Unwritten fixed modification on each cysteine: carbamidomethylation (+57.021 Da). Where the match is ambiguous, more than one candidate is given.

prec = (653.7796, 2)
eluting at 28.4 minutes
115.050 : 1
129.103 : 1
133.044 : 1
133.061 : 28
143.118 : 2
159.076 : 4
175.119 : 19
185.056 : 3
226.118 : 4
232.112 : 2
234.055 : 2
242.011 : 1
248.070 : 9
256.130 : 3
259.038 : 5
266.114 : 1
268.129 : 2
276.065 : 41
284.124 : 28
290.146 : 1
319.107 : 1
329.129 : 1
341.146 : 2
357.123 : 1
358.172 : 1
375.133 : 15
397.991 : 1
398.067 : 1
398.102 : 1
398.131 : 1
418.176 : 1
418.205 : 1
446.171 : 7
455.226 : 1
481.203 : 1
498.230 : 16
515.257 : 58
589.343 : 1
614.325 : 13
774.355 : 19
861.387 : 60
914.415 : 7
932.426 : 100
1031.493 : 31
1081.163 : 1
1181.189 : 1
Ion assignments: 175.119 = y1 | 290.146 = y2 | 418.205 = y3 | 515.257 = y4 | 614.325 = y5 | 774.355 = y6 | 861.387 = y7 | 932.426 = y8 | 1031.493 = y9 | 276.065 = b2 | 375.133 = b3 | 446.171 = b4 | 498.230 = y4-NH3 | 914.415 = y8-H2O | 357.123 = b3-H2O | 248.070 = a2 | 418.176 = a4 | 159.076 = int(AS) | 226.118 = int(PQ) | 319.107 = int(ASC) | 341.146 = int(PQD) | 133.044 = C(cam) immonium
Sequence: DCVASCVPQDR [firm]
Monoisotopic mass: 1305.5442 Da
Mass error: +0.4 ppm
Intensity explained: 81%
Protein's organism: Schistosoma mansoni
Stretches of unproven order: D1-C2

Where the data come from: Sample origin: Schistosoma mansoni. Sample conditions: material: esophageal fragment; time: adult, 45 days after mouse infection. Proteins were subjected to digestion with trypsin.